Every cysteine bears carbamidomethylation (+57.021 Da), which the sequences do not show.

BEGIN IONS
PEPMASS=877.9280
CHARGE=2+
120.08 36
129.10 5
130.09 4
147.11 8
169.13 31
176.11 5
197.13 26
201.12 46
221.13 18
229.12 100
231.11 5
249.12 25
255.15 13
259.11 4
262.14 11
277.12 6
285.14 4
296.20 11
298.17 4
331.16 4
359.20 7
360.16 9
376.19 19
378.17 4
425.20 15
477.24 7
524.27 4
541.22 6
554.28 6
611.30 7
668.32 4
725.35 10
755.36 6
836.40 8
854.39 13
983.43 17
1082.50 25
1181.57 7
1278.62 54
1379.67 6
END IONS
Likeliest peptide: VEFTPVVEENSVYDK (prob. 99%)
Formula: C79H119N17O28
Bonds covered: 13 of 14
Observed mass: 1753.841 Da
Residues whose order the peaks leave open: V1-E2
Assignments:
120.08,imm F
129.10,y1-18
130.09,y1-17
147.11,y1
169.13,PV-28 internal
197.13,PV internal
201.12,a2
221.13,FT-28 internal
229.12,b2
231.11,FT-18 internal
249.12,FT internal
262.14,y2
277.12,EF internal
296.20,PVV internal
298.17,TPV internal
360.16,EFT-18 internal
376.19,b3
378.17,EFT internal
425.20,y3
477.24,b4
524.27,y4
554.28,PVVEE internal
611.30,y5
668.32,PVVEEN internal
725.35,y6
755.36,y13-17^2
854.39,y7
983.43,y8
1082.50,y9
1181.57,y10
1278.62,y11
1379.67,y12

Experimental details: The study covers Spodoptera frugiperda and Trichoplusia ni. Sample details: strain: Sf21; material: cells; extract: tryptic peptides, high pH reversed-phase prefractionated; method: MaxQuant Andromeda peak list, HCD FTMS. The digestion used trypsin. Where isotope peaks gave a fragment's charge, it was converted to its singly charged m/z.